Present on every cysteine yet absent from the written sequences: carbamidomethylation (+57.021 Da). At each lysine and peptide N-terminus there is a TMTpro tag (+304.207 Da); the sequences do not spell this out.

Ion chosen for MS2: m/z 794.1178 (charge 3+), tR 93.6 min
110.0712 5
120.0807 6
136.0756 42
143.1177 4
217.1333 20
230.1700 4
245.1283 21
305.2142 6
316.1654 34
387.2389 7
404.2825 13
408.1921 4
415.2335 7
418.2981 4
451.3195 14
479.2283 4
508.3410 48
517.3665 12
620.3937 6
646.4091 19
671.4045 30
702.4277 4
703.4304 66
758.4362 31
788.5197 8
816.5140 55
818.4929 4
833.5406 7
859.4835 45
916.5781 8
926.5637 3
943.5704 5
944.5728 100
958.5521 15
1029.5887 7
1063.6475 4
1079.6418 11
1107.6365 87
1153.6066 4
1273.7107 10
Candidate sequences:
* VLEGLQYPFAVTSYGK, high, 99%
Mods: only the fixed ones
Intensity explained: 93%
Precursor neutral mass: 2379.332 Da
Order not fixed by the main ion series: P8-F9
Matched peaks: y1 = 451.32 | y2 = 508.34 | y3 = 671.40 | y4 = 758.44 | y5 = 859.48 | y6 = 958.55 | y7 = 1029.59 | y9 = 1273.71 | b1 = 404.28 | b2 = 517.37 | b3 = 646.41 | b4 = 703.43 | b5 = 816.51 | b6 = 944.57 | b7 = 1107.64 | b6-H2O = 926.56 | a5 = 788.52 | a6 = 916.58 | a7 = 1079.64 | int. PF-CO = 217.13 | int. PF = 245.13 | int. PFA = 316.17 | int. YPF = 408.19 | int. PFAV = 415.23 | int. YPFA = 479.23 | imm(F) = 120.08 | imm(Y) = 136.08 | intact tag = 305.21

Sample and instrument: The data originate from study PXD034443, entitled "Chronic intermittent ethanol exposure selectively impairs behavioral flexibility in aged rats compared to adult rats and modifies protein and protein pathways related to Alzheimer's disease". The sample was obtained from Rattus norvegicus. Sample conditions: material: hippocampus; time: aged (70 weeks old at start); tmt mix: ethanol gavage and water gavage rats; fraction: 18. Digestion of the proteins employed trypsin. Acquisition was done on Q Exactive HF.